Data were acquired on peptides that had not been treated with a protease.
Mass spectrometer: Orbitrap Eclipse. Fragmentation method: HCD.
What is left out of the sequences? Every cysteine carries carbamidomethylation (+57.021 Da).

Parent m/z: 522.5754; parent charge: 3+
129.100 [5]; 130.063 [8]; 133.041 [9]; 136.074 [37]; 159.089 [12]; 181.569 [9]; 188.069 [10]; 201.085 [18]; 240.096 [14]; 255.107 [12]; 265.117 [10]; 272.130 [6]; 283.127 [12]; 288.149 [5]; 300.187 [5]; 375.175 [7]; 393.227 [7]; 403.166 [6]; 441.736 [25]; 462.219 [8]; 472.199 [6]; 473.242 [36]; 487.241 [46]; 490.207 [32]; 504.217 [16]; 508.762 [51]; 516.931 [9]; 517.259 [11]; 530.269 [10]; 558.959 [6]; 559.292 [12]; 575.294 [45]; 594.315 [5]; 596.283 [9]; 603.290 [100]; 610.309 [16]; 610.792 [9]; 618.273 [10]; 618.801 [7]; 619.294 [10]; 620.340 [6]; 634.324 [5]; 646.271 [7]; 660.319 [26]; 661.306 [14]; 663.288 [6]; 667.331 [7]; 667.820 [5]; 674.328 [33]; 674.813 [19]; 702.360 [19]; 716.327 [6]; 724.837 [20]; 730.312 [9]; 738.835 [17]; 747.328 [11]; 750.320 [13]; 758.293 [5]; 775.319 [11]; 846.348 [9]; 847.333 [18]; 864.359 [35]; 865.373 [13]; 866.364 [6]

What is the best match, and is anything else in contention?
DRMSLVNSRCQEA
Estimated probability: 99%

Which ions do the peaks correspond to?
y5 = 663.29, y6 = 750.32, y7 = 864.36, b2 = 272.13, b4 = 490.21, b5 = 603.29, b6 = 702.36, b9(2+) = 530.27, b12(2+) = 738.84, y2-18 = 201.09, y7-18 = 846.35, y7-17 = 847.33, b2-17 = 255.11, b4-18 = 472.20, b12-17(2+) = 730.31, a3 = 375.18, a5 = 575.29, imm. C(cam) = 133.04

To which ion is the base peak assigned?
Peak at m/z 603.290, assigned b5: the first 5 residues (DRMSL), charge 1+.